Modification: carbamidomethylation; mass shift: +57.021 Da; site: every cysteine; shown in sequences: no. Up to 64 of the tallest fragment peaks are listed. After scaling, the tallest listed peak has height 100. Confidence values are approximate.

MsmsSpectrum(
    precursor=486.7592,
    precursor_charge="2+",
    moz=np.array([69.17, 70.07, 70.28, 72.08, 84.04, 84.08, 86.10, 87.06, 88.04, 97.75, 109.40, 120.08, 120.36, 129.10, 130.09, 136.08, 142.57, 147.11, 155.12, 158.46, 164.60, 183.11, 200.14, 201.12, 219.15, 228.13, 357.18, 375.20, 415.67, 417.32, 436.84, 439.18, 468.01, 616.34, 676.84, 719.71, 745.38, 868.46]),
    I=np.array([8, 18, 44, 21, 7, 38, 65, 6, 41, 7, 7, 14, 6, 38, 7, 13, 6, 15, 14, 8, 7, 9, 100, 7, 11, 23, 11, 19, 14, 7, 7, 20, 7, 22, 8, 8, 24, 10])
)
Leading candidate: NLELQNNK
ID confidence: 0.98
PTMs: none | Theoretical neutral mass: 971.5036 Da | Bonds covered: 4 of 7 | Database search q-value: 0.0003 | Organism: Flavobacterium johnsoniae | Precursor neutral mass: 971.504 Da | Order not shown by the fragments: N1-L2, L4-Q5
Ion assignments: y1 = 147.11, y3 = 375.20, y5 = 616.34, y6 = 745.38, b2 = 228.13, b3 = 357.18, y1-18 = 129.10, y1-17 = 130.09, a1 = 87.06, a2 = 200.14, E-18 immonium = 84.04, K-17 immonium = 84.08, L/I immonium = 86.10

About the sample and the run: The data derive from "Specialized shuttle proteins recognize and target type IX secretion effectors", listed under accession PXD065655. The sample derives from Flavobacterium johnsoniae. Recorded for this sample: strain: CJ1827 (streptomycin-resistant derivative of ATCC 17061); material: cell lysate; medium: Casitone Yeast Extract (CYE); extract: anti-GFP co-immunoprecipitation after DSSO cross-linking. Enzyme: trypsin. Instrument for these spectra: Q Exactive Plus. Where isotope peaks gave a fragment's charge, it was converted to its singly charged m/z.